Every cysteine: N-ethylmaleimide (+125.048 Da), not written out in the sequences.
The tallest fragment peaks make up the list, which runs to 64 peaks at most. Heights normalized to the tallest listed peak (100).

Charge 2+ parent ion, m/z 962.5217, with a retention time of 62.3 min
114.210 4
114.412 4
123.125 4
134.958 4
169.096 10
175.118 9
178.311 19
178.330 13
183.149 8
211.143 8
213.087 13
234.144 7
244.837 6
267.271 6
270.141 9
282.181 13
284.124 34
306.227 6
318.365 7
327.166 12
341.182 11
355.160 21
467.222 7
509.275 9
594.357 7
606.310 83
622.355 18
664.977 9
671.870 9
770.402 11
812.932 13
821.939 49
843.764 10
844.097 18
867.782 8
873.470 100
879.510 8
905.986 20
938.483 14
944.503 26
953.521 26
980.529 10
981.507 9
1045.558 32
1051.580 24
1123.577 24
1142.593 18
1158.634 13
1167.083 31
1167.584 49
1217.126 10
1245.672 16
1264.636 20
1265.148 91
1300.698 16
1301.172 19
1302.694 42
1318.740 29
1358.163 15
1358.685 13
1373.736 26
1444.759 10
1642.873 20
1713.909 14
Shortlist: {"LPAPTAAGSLTAPGLPSTSSK": "very strong"}
Modified residues: none
Formula: C84H142N22O29
Bonds covered: 13 of 20
Protein match: Putative DNA 3'-phosphatase Tpp1 (FGENESH: predicted gene_8.69, A0A0K3CHG3)
Residues whose order the peaks leave open: P4-T5, P13-L15, P16-S19, S20-K21
Peak assignments: int PA = 169.096; a2 = 183.149; b2 = 211.143; y2 = 234.144; b3 = 282.181; int TAPG = 327.166; int APTA = 341.182; int PAPTAA = 509.275; y6 = 606.310; b7 = 622.355; y18-H2O++ = 812.932; y18++ = 821.939; y9 = 873.470; b10 = 879.510; y20++ = 905.986; y10 = 944.503; precursor-H2O++ = 953.521; b11 = 980.529; y11 = 1045.558; b12 = 1051.580; y12 = 1158.634; y13 = 1245.672; y14 = 1302.694; b15 = 1318.740; y15 = 1373.736; y16 = 1444.759; y18 = 1642.873; y19 = 1713.909

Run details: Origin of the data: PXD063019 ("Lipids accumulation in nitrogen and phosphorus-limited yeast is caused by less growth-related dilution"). The study covers Yarrowia lipolytica and Rhodotorula toruloides. Conditions of this sample: strain: IFO0880; material: cells; method: label-free data-dependent acquisition, Orbitrap Fusion Lumos. Cleavage enzyme: trypsin. The method of fragmentation was HCD.